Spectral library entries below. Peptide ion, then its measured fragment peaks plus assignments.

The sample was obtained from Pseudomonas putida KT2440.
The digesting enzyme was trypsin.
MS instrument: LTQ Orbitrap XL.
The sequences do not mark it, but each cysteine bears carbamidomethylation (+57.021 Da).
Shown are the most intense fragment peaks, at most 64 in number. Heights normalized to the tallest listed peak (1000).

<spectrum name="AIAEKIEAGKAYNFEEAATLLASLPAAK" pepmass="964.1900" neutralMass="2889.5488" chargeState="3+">
<mz>240.132 256.165 385.205 386.240 586.355 626.385 657.391 755.433 770.475 807.406 826.462 883.582 919.959 984.604 995.504 995.994 1055.630 1124.635 1126.681 1255.719 1272.684 1384.763 1613.810</mz>
<intensity>83 39 80 1000 238 106 452 94 462 80 86 158 263 371 40 86 405 358 167 138 39 42 92</intensity>
<label>"PAA internal" "b3+" "b4+" "y4+" "y6+" "b6+" "y7+" "b7+" "y8+" "" "b8+" "" "" "y10+" "b19-H2O++" "b19-NH3++" "y11+" "" "y12+" "y13+" "" "y14+" ""</label>
</spectrum>
Est. probability: 0.99

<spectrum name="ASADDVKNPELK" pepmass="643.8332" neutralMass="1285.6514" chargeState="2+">
<mz>110.072 129.102 130.086 131.082 147.112 159.076 212.102 260.196 384.224 486.293 529.279 564.799 600.333 608.309 608.820 634.824 728.432 801.376 827.498</mz>
<intensity>160 750 256 169 770 516 295 1000 454 512 73 385 268 286 76 425 330 73 74</intensity>
<label>"" "y1-H2O+" "y1-NH3+" "a2+" "y1+" "b2+" "b3-H2O+" "y2+" "" "y4+" "y9++" "y10++" "y5+" "y11++" "" "precursor-H2O++" "y6+" "b8+" "y7+"</label>
</spectrum>
Est. probability: 0.99

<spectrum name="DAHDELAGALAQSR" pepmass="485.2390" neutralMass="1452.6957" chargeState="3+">
<mz>120.080 129.102 157.133 159.112 175.119 183.149 187.107 262.152 390.208 392.749 439.155 461.246 563.601 568.198 574.334 681.281 682.276 687.436 702.386 752.313 784.489 809.340 880.378</mz>
<intensity>138 101 101 80 96 97 52 52 301 708 24 1000 21 283 607 166 22 88 202 21 204 317 211</intensity>
<label>"" "" "" "" "y1+" "" "" "y2+" "y3+" "" "b4+" "y4+" "" "b5+" "y5+" "b6+" "" "" "y7+" "b7+" "" "b8+" "b9+"</label>
</spectrum>
Est. probability: 0.99